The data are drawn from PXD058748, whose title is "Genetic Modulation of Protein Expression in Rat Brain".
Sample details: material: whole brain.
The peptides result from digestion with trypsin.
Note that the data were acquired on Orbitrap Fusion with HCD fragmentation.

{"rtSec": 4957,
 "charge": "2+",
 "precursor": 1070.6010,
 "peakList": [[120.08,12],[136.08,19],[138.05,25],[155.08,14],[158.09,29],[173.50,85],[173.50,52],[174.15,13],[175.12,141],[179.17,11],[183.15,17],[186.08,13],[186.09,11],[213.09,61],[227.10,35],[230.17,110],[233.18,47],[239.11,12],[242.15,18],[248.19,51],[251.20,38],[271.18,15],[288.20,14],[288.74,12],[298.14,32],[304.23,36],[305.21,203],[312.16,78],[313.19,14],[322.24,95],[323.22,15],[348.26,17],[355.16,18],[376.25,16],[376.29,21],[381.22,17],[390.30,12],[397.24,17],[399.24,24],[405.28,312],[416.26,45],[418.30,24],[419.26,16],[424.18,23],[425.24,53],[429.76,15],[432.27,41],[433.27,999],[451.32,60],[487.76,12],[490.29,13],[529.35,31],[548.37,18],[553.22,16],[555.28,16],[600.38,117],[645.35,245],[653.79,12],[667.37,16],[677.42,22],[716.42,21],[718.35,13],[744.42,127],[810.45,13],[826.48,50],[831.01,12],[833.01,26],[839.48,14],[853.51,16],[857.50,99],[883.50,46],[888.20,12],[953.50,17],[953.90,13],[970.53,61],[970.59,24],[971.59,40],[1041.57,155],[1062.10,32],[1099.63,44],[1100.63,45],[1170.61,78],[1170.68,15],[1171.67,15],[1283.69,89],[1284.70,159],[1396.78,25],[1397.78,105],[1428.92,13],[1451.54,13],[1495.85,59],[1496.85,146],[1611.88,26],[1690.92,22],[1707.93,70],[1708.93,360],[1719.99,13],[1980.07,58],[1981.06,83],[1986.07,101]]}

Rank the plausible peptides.
[TMTpro]-QPDVILEASGPEAIQIR
Chance of being right: 0.99

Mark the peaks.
{"155.08": "int. GP", "158.09": "y1-NH3", "175.12": "y1", "213.09": "int. PD", "227.10": "int. PE", "242.15": "int. IQ", "271.18": "y2-NH3", "288.20": "y2", "298.14": "int. PEA", "305.21": "whole tag", "312.16": "int. PDV", "313.19": "int. AIQ", "355.16": "int. GPEA", "399.24": "y3-NH3", "405.28": "a1", "416.26": "y3", "425.24": "int. PDVI", "433.27": "b1", "529.35": "y4", "600.38": "y5", "645.35": "b3", "667.37": "int. PDVILE", "716.42": "a4", "744.42": "b4", "826.48": "y7", "857.50": "b5", "883.50": "y8", "953.50": "y9-NH3", "970.53": "y9", "970.59": "b6", "1041.57": "y10", "1099.63": "b7", "1100.63": "b7 M+1", "1170.61": "y11", "1170.68": "b8", "1171.67": "b8 M+1", "1283.69": "y12", "1396.78": "y13", "1495.85": "y14", "1707.93": "y16"}

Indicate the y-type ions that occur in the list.
y1, y2, y3, y4, y5, y7, y8, y9, y10, y11, y12, y13, y14 and y16.

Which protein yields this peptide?
Utrophin (Utrn, G3V7L1), residues 1921 to 1937.